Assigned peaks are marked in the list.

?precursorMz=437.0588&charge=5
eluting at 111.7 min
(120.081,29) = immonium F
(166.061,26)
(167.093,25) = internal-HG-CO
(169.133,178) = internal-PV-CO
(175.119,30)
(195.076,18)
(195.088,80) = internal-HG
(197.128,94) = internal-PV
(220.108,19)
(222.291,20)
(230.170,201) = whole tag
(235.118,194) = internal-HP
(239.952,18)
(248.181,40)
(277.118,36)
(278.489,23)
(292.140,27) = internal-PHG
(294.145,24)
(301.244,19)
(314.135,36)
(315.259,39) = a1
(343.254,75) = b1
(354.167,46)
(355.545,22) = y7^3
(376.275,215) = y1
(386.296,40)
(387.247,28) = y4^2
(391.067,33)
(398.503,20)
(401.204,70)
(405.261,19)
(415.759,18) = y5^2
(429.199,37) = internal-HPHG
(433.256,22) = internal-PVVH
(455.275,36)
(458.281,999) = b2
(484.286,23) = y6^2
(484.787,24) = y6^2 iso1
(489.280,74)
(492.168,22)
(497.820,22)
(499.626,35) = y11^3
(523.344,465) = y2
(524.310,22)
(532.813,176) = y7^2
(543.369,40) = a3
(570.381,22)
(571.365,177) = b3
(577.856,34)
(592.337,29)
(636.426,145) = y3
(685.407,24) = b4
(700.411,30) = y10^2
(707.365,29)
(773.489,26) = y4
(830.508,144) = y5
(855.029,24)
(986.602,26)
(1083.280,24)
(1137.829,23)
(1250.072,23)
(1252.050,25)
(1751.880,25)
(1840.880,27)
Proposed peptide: (+229.16)-LDINPVVHPHGHIFK(+229.16) - very high, 99%
Modified residues: a TMT 6/10/11-plex tag on the N-terminus and a TMT 6/10/11-plex tag on K15
Calculated mass: 2180.2624 Da
Mass error: -2.2 ppm
Bond coverage: 12 of 14
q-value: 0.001
Source protein: Tubulin--tyrosine ligase-like protein 12 (TTLL12, Q14166)
Protein's organism: Homo sapiens
Observed mass: 2180.258 Da
Residues whose order the peaks leave open: V6-H8

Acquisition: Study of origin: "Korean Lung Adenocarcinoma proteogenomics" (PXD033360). Sample origin: Homo sapiens. Conditions of this sample: material: lung tissue; clinical group: never-smoker lung adenocarcinoma without EGFR or ALK alteration; extract: tryptic peptides, high-pH reversed-phase fraction, global proteome; fraction: 12. Proteolytic enzyme: trypsin. Mass spectrometer Q Exactive, fragmentation HCD.